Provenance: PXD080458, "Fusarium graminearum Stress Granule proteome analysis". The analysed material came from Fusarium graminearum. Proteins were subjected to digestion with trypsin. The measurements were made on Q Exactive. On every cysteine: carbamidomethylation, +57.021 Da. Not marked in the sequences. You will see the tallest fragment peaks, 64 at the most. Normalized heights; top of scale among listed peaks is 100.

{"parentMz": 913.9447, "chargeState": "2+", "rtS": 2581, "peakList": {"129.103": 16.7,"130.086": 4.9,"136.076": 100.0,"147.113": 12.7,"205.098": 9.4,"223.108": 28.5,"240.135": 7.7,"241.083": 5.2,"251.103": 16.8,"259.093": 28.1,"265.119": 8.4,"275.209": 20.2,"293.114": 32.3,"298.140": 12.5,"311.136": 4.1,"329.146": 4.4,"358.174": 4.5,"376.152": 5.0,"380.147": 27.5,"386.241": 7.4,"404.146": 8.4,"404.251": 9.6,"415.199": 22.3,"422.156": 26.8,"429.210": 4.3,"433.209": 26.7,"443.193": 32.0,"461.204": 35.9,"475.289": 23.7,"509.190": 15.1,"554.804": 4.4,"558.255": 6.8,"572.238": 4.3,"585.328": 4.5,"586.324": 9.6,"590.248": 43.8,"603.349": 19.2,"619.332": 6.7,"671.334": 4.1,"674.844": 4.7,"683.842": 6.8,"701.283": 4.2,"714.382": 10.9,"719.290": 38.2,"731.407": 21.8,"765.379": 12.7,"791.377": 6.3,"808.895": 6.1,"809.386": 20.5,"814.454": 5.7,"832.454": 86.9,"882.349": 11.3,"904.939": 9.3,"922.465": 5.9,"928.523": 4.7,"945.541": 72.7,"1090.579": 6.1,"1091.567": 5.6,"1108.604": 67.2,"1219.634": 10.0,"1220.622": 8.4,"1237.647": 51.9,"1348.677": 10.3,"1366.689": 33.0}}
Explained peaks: y1 = 147.113, y2 = 275.209, y3 = 404.251, y4 = 475.289, y5 = 603.349, y6 = 731.407, y7 = 832.454, y8 = 945.541, y9 = 1108.604, y9++ = 554.804, y10 = 1237.647, y10++ = 619.332, y11 = 1366.689, y11++ = 683.842, y12++ = 765.379, y13++ = 808.895, b3 = 298.140, b4 = 461.204, b5 = 590.248, b6 = 719.290, b7 = 882.349, y1-H2O = 129.103, y1-NH3 = 130.086, y3-H2O = 386.241, y5-NH3 = 586.324, y6-NH3 = 714.382, y9-NH3 = 1091.567, y10-H2O = 1219.634, y10-NH3 = 1220.622, y11-H2O = 1348.677, y11-H2O++ = 674.844, b4-H2O = 443.193, b5-H2O = 572.238, b6-H2O = 701.283, a4 = 433.209, p-H2O++ = 904.939, int(SY-CO) = 223.108, int(EE-H2O) = 241.083, int(SY) = 251.103, int(EE) = 259.093, int(YE-CO) = 265.119, int(YE) = 293.114, int(QAE-H2O) = 311.136, int(QAE) = 329.146, int(TQQ) = 358.174, int(SYE) = 380.147, int(YEE-H2O) = 404.146, int(YEE) = 422.156, int(TQQA) = 429.210, int(SYEE) = 509.190, imm Y = 136.076
Top hit: (pyro)-QVSYEEYLTQQAEKK
Conf.: 0.99
Other possibilities: none in contention
Calculated mass: 1825.8734 Da | Mass error: +0.8 ppm | Bonds covered: 13 of 14 | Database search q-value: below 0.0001 | Precursor neutral mass: 1825.875 Da | Residues whose order the peaks leave open: Q1-V2